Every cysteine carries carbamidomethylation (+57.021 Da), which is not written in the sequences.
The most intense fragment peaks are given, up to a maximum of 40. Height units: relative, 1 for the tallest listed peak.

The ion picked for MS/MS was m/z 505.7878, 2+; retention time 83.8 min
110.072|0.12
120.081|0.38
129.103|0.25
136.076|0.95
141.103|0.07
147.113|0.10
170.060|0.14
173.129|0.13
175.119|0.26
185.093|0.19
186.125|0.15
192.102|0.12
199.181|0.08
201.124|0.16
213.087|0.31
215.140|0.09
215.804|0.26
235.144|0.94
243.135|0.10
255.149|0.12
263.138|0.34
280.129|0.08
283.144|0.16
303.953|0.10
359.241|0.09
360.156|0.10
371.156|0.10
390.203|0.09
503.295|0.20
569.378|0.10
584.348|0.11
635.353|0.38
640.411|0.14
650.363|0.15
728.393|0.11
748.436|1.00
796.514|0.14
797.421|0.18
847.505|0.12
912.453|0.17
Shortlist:
* YVIEFIAR, probability 0.99
Calculated mass: 1009.5597 Da | Bonds covered: 5 of 7 | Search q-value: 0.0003 | Observed mass: 1009.561 Da | Order not fixed by the main ion series: E4-F5, I6-A7
Ion assignments: 120.08 [imm. F] | 136.08 [imm. Y] | 175.12 [y1] | 215.14 [int. IE-CO] | 235.14 [a2] | 243.14 [int. IE] | 263.14 [b2] | 359.24 [y3] | 390.20 [int. IEF] | 635.35 [y5] | 748.44 [y6] | 847.51 [y7]

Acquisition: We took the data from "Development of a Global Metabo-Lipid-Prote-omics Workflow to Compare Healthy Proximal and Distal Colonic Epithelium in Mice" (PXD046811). Biological source: Mus musculus. Sample conditions: genotype: wild type; health: healthy. The protease here was trypsin. MS2 spectra: HCD, acquired on Q Exactive HF-X.